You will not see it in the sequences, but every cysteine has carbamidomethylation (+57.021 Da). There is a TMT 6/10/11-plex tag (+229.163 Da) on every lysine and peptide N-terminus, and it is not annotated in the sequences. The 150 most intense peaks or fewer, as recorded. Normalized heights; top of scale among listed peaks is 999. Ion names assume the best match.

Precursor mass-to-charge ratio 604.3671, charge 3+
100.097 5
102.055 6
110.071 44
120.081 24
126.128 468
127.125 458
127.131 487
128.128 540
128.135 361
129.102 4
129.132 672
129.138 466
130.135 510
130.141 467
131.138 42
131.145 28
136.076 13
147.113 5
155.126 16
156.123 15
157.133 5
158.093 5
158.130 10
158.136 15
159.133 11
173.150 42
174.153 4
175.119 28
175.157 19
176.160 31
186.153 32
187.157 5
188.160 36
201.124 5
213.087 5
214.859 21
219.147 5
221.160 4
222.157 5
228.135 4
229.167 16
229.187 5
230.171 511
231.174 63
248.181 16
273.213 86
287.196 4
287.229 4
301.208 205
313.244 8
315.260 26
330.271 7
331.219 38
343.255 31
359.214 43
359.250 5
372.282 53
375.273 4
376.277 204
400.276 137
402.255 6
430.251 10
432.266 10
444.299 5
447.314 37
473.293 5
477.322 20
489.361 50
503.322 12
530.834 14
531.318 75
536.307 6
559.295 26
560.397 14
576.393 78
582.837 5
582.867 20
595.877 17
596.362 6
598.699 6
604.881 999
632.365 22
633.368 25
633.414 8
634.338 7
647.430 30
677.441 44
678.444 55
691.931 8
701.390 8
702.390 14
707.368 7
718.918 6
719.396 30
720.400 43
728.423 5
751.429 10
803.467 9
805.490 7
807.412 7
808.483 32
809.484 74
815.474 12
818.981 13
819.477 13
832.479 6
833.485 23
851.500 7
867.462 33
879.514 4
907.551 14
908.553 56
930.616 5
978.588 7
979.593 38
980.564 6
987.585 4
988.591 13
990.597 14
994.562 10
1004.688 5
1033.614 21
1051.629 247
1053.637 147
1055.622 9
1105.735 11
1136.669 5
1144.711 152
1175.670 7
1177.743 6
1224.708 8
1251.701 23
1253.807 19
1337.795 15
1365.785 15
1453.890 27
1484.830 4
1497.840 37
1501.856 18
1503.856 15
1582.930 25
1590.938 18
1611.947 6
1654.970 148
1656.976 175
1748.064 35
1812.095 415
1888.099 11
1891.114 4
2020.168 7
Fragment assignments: 376.277 y1 +K; 447.314 y2 +A; 560.397 y3 +I; 647.430 y4 +S; 1004.688 y5 +K; 1105.735 y6 +T; 359.214 b1 +E; 430.251 b2 +A; 559.295 b3 +E; 807.412 b5 +FT; 582.837 b6 2+ +K; 1251.701 b7 +S; 359.250 y1-NH3; 331.219 a1; 402.255 a2; 598.699 prec-NH3 3+; 102.055 Imm-E; 120.081 Imm-F; 230.171 whole tag; 126.128 reporter ion; 127.125 reporter ion; 127.131 reporter ion; 128.128 reporter ion; 128.135 reporter ion; 129.132 reporter ion; 129.138 reporter ion; 130.135 reporter ion; 130.141 reporter ion; 131.138 reporter ion; 131.145 reporter ion; 231.174 whole tag M+1
Putative peptide: EAEFTKSIAK
Confidence in the match: 90%
Share of listed intensity explained: 55% | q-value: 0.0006 | Precursor neutral mass: 1810.079 Da

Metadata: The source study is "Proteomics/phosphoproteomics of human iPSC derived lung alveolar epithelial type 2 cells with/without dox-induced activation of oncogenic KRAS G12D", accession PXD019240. Origin (species): Homo sapiens. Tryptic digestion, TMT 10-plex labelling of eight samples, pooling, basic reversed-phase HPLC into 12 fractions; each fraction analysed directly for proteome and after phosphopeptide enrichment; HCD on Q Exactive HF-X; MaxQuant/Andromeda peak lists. Experimental condition: strain: iPSC line with NKX2-1 GFP and SFTPC tdTomato reporters; material: iPSC-derived alveolar epithelial type 2 cells; genotype: doxycycline-inducible KRAS G12D in AAVS1; extract: whole proteome; tmt mix: doxycycline vs vehicle. The peptides come from proteins digested with trypsin. Instrument used: Q Exactive HF-X. Multiply charged fragments may be listed at their singly charged m/z, since the data were charge-deconvoluted.